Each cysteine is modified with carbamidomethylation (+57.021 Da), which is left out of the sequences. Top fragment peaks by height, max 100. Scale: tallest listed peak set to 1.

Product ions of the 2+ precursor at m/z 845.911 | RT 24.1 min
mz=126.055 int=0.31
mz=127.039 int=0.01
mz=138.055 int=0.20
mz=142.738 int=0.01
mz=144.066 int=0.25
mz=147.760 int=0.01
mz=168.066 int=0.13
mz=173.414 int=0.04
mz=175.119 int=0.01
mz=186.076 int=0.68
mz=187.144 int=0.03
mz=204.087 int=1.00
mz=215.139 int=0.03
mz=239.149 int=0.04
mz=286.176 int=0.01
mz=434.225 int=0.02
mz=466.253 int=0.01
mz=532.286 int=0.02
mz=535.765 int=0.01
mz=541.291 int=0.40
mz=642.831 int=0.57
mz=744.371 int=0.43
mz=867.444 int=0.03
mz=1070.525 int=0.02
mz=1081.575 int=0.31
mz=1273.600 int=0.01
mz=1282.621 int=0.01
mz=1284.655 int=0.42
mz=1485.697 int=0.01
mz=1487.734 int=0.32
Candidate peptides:
1. TIATQTGPHR plus O-linked sugar of composition HexNAc3 (+609.238 Da), site not determined, fairly confident
Explained peaks:
138.055	ox HexNAc fragment
144.066	ox HexNAc fragment
168.066	ox HexNAc-2H2O
175.119	y1
186.076	ox HexNAc-H2O
187.144	a2
204.087	ox HexNAc
215.139	b2
286.176	b3
434.225	y8^2+
466.253	y4
541.291	Y0^2+
642.831	Y1^2+
867.444	y8
1081.575	Y0
1284.655	Y1

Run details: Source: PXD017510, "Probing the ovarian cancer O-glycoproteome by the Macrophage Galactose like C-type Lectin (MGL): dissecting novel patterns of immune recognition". The sample is from Homo sapiens. Sample conditions: strain: OVCAR-3; material: total cell lysate; genotype: COSMC knockout (SimpleCell); medium: RPMI 1640 with 10% fetal calf serum; health: ovarian cancer; extract: VVA lectin weak affinity chromatography Tn-glycopeptide enrichment. Cleavage enzyme: trypsin. Fragment spectra were generated by HCD and measured on Orbitrap Fusion.